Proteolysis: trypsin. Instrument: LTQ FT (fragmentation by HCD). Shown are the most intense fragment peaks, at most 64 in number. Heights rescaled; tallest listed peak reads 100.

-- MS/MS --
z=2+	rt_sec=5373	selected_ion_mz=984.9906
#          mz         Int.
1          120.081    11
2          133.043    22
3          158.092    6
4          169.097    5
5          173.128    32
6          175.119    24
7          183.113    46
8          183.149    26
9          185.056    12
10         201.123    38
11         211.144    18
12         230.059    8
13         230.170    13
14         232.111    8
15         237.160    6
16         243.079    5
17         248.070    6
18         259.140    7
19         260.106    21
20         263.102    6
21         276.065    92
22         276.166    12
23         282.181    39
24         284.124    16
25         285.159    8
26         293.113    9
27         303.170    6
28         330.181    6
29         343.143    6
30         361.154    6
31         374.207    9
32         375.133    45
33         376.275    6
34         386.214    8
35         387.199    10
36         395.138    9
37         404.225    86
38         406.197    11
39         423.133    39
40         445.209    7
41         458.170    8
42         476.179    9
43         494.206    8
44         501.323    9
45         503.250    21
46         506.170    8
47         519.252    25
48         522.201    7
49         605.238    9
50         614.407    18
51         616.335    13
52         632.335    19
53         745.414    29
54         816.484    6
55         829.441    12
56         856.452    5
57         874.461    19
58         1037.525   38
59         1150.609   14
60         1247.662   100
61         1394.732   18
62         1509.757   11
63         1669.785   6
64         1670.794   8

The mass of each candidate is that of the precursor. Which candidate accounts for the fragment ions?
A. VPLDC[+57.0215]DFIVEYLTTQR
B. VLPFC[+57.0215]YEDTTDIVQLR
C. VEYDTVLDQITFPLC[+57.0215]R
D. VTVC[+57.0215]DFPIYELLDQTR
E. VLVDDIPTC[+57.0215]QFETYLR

The answer is D. In terms of matched b and y ions, the counts are 2 for A, 1 for B, 1 for C, 14 for D and 1 for E.

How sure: confident, 99%
Annotated peaks: 175.12 -> y1+, 276.17 -> y2+, 404.23 -> y3+, 519.25 -> y4+, 632.34 -> y5+, 745.41 -> y6+, 874.46 -> y7+, 1037.53 -> y8+, 1150.61 -> y9+, 1247.66 -> y10+, 1394.73 -> y11+, 1509.76 -> y12+, 1669.79 -> y13+, 201.12 -> b2+, 158.09 -> y1-NH3+, 259.14 -> y2-NH3+, 386.21 -> y3-H2O+, 387.20 -> y3-NH3+, 856.45 -> y7-H2O+, 183.11 -> b2-H2O+, 282.18 -> b3-H2O+, 173.13 -> a2+, 183.15 -> int(PI-CO), 211.14 -> int(PI), 232.11 -> int(VC[+57.0215]-CO), 248.07 -> int(C[+57.0215]D-CO), 260.11 -> int(VC[+57.0215]), 263.10 -> int(DF), 276.07 -> int(C[+57.0215]D), 293.11 -> int(YE), 343.14 -> int(TVC[+57.0215]-H2O), 361.15 -> int(TVC[+57.0215]), 374.21 -> int(PIY), 375.13 -> int(VC[+57.0215]D), 406.20 -> int(IYE), 423.13 -> int(C[+57.0215]DF), 476.18 -> int(TVC[+57.0215]D), 503.25 -> int(PIYE), 522.20 -> int(VC[+57.0215]DF), 616.34 -> int(PIYEL), 120.08 -> immonium F, 133.04 -> immonium C(cam), 1670.79 -> y13+ isotope